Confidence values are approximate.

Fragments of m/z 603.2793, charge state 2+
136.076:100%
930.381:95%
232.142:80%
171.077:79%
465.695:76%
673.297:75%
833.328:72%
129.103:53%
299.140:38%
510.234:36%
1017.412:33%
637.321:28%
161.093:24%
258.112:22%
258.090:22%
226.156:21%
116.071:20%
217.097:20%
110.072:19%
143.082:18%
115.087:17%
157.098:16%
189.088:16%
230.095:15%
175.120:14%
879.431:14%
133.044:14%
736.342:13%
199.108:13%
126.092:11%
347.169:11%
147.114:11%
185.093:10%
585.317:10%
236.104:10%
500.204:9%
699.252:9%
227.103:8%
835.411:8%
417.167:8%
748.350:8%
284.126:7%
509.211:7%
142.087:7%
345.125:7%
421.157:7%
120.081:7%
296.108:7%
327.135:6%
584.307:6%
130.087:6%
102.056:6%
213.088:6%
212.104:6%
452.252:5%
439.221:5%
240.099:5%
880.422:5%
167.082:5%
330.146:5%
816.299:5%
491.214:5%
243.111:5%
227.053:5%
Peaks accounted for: 102.06 is E immonium | 129.10 is y1-18 | 130.09 is y1-17 | 136.08 is Y immonium | 147.11 is y1 | 299.14 is a2 | 327.14 is b2 | 439.22 is y3 | 491.21 is internal PTYE | 637.32 is y5 | 748.35 is y6-17 | 879.43 is y7 | 880.42 is y7 isotope
Proposed sequence: YYNQPTYEK
Probability: 0.99
Modified residues: none
Calculated mass: 1204.5401 Da
Error: +3.3 ppm
Share of listed intensity explained: 22%
Backbone bonds with an ion: 4 of 8
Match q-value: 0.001
Order not fixed by the main ion series: N3-Q4, P5-T6, Y7-E8

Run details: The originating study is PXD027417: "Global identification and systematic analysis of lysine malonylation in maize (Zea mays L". The sample was obtained from Zea mays. The sample: strain: Qingnong-11; material: young leaves; time: four-leaf stage; setting: greenhouse, 25 °C; extract: anti-malonyllysine antibody enrichment of tryptic peptides. The protease here was trypsin. Note that the data were acquired on Q Exactive Plus with HCD fragmentation.